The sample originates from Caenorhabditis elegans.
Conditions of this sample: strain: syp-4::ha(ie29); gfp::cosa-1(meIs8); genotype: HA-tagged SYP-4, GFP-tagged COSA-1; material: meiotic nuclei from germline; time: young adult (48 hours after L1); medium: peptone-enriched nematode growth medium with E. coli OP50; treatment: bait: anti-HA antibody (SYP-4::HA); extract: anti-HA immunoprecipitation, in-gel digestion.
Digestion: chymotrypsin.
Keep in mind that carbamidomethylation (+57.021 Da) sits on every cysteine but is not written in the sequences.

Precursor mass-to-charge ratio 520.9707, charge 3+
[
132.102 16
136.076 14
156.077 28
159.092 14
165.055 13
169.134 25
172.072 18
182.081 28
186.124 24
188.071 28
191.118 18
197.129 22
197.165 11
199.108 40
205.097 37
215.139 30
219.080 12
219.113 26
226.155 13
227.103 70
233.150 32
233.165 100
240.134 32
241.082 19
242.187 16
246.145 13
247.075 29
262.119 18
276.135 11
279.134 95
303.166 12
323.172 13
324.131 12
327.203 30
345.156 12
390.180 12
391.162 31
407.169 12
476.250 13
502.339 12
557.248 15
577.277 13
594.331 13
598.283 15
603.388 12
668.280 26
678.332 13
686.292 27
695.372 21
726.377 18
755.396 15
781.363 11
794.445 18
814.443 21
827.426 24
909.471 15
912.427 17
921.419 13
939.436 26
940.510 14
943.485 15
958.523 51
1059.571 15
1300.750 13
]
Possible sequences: {"FIKITPNKEEKTL": "90%"}
Mods: none
Molecular formula: C72H121N17O21
Calculated mass: 1559.8923 Da
Cleavages seen: 5 of 12
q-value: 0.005
Measured neutral mass: 1559.890 Da
Fragment annotation: 132.102 -> y1, 186.124 -> b3-18(2+), 215.139 -> y2-18, 233.150 -> y2, 233.165 -> a2, 502.339 -> b4, 598.283 -> internal PNKEE, 603.388 -> b5, 726.377 -> internal PNKEEK, 940.510 -> y8-18, 958.523 -> y8, 1059.571 -> y9, 1300.750 -> y11